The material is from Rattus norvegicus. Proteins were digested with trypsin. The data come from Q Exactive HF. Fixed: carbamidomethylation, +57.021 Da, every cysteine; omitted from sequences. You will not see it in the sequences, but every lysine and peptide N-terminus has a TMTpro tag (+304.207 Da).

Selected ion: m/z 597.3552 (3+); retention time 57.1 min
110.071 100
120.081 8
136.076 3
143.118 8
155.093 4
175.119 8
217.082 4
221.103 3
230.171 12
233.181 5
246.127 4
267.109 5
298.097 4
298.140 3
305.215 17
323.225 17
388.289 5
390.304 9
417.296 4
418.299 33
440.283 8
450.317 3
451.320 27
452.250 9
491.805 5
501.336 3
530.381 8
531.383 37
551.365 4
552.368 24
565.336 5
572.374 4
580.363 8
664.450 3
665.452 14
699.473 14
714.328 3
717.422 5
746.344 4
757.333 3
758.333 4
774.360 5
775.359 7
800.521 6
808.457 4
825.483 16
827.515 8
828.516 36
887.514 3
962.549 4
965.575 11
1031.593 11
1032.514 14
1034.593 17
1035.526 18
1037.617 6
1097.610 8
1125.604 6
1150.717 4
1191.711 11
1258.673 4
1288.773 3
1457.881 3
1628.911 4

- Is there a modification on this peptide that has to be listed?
  No reportable modification.

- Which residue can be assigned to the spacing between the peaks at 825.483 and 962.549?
  Spacing 137.066 -> histidine (H), residue mass 137.059.

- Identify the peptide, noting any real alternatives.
  LLPAEHCITK
Chance of being right: 99%

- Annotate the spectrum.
  Imm-H	110.07
int. EH	267.11
int. HC	298.10
int. PAE	298.14
cleaved tag	305.22
a1	390.30
b1	418.30
y1	451.32
b2	531.38
y2	552.37
y3	665.45
b4	699.47
a5	800.52
y4-NH3	808.46
y4	825.48
b5	828.52
y5	962.55
b6	965.58
a7	1097.61
b7	1125.60

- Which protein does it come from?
  Retinoic acid induced 17 (Predicted) (Zmiz1, A6KMH0), residues 706 to 715 (other genes whose proteins hold it: 1).

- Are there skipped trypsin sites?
  Zero missed sites.